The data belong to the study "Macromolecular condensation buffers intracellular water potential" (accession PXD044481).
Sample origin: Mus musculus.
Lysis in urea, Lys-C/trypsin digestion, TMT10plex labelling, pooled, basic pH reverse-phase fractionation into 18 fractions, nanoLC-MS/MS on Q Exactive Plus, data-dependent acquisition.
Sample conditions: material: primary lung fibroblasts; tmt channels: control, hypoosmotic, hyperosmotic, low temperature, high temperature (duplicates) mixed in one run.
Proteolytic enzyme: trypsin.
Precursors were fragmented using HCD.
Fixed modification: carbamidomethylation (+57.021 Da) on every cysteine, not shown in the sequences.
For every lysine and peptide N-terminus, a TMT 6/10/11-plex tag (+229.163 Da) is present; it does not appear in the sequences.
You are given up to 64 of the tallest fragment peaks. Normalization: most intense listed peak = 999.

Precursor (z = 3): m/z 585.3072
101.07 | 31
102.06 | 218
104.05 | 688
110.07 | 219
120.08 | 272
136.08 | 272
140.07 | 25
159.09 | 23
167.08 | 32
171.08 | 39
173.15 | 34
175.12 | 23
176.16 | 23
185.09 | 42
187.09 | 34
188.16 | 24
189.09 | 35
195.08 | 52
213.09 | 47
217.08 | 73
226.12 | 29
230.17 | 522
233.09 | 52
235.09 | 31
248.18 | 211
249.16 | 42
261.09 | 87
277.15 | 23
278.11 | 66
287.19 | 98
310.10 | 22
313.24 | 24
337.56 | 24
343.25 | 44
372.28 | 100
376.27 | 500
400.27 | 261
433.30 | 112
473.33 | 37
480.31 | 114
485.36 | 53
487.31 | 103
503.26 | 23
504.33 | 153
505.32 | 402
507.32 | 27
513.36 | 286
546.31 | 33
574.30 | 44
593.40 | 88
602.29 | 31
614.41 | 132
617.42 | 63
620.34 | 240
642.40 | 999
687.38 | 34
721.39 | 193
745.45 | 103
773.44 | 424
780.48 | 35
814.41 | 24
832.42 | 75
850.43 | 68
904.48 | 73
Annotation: 102.06 = immonium E, 104.05 = immonium M, 189.09 = int TD-CO, 217.08 = int TD, 230.17 = cleaved tag, 233.09 = int EM-CO, 261.09 = int EM, 287.19 = b1, 372.28 = a2, 376.27 = y1, 400.27 = b2, 485.36 = a3, 487.31 = y2-H2O, 505.32 = y2, 513.36 = b3, 614.41 = a4, 620.34 = y3, 642.40 = b4, 721.39 = y4, 745.45 = a5, 773.44 = b5, 832.42 = y5-H2O, 850.43 = y5, 904.48 = b6
Proposed peptide: GLLEMMETDEK
Estimated probability: 0.99
Modifications: only the fixed ones
Elemental formula: C69[13C]8H130N14[15N]2O25S2
Backbone bonds with an ion: 10 of 10
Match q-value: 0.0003
Precursor neutral mass: 1752.900 Da
Order not fixed by the main ion series: none